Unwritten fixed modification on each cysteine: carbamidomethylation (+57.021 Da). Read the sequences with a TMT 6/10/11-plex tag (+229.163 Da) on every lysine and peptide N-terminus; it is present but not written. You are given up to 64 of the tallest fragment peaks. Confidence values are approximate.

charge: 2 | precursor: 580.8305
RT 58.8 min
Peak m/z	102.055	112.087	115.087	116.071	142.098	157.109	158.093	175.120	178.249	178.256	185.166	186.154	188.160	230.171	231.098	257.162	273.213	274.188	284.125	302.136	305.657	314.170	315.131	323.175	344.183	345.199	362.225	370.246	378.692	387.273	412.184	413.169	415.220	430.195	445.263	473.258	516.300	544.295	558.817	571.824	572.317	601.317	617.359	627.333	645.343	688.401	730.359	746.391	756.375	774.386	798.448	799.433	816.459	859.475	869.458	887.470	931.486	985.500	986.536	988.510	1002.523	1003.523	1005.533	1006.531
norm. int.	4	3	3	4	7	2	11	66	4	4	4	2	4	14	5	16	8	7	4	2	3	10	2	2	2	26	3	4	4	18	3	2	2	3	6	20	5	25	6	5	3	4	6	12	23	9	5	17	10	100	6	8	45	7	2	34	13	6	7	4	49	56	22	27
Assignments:
m/z 175.120: y1+ +R
m/z 274.188: y2+ +V
m/z 387.273: y3+ +I
m/z 617.359: y5+ +TE
m/z 688.401: y6+ +A
m/z 816.459: y7+ +Q
m/z 345.199: b1+ +D
m/z 473.258: b2+ +Q
m/z 544.295: b3+ +A
m/z 645.343: b4+ +T
m/z 774.386: b5+ +E
m/z 887.470: b6+ +I
m/z 986.536: b7+ +V
m/z 157.109: y1-H2O+
m/z 158.093: y1-NH3+
m/z 257.162: y2-NH3+
m/z 370.246: y3-NH3+
m/z 798.448: y7-H2O+
m/z 799.433: y7-NH3+
m/z 627.333: b4-H2O+
m/z 756.375: b5-H2O+
m/z 869.458: b6-H2O+
m/z 445.263: a2+
m/z 516.300: a3+
m/z 746.391: a5+
m/z 859.475: a6+
m/z 571.824: precursor-H2O++
m/z 572.317: precursor-NH3++
m/z 231.098: internal TE
m/z 284.125: internal ATE-H2O
m/z 302.136: internal ATE
m/z 344.183: internal TEI
m/z 415.220: internal ATEI
m/z 430.195: internal QATE
m/z 102.055: E immonium
m/z 112.087: R-NH3 immonium
m/z 230.171: tag ion
Leading candidate: DQATEIVR 0.99
Modifications: only the fixed ones | Formula: C46[13C]4H86N13[15N]O17 | Intensity explained: 68% | Backbone bonds with an ion: 7 of 7 | Protein's organism: Desulfitobacterium hafniense | Order not shown by the fragments: none

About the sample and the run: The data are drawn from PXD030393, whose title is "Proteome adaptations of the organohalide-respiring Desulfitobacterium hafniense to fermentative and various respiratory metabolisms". The biological material was derived from Desulfitobacterium hafniense DCB-2. Sample conditions: strain: DCB-2; material: cells; extract: OFF-Gel peptide fraction; fraction: 01. The protease used was trypsin. Instrument: Orbitrap Fusion Lumos; fragmentation: HCD.